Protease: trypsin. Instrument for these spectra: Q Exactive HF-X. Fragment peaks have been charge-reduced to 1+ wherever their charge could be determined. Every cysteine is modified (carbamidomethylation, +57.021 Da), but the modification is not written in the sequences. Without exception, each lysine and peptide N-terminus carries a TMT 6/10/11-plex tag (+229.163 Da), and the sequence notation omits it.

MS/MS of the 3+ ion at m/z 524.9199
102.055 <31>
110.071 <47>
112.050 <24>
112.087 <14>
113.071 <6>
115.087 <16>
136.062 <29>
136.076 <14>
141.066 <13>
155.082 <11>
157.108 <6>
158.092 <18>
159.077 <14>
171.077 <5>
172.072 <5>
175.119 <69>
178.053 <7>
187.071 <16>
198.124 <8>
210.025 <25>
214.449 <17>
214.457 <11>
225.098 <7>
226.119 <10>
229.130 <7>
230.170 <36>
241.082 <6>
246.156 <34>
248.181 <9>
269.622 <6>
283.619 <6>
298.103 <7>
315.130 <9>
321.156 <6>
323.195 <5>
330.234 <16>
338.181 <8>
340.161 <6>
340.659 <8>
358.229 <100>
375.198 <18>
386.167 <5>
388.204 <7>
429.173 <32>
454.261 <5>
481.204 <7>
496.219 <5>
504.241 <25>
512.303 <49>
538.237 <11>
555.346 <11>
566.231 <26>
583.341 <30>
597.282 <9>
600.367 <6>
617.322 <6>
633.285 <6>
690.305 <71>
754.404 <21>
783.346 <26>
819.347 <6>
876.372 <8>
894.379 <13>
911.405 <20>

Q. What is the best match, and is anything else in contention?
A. QPGANGEGEEEAR (very high, 99%)

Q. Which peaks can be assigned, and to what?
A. 175.119 -> y1, 246.156 -> y2, 375.198 -> y3, 504.241 -> y4, 633.285 -> y5, 690.305 -> y6, 819.347 -> y7, 876.372 -> y8, 358.229 -> b1, 512.303 -> b3, 583.341 -> b4, 754.404 -> b6, 157.108 -> y1-H2O, 158.092 -> y1-NH3, 229.130 -> y2-NH3, 330.234 -> a1, 555.346 -> a4, 155.082 -> int PG, 159.077 -> int GE-CO, 172.072 -> int NG, 187.071 -> int GE, 226.119 -> int PGA, 340.161 -> int PGAN, 102.055 -> immonium E, 112.087 -> immonium R-NH3, 230.170 -> cleaved tag

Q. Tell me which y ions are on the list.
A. y1, y2, y3, y4, y5, y6, y7 and y8.

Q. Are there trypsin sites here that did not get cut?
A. Missed cleavages: none.

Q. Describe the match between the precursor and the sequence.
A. The calculated m/z is 524.9199, so the error is 0.0 ppm.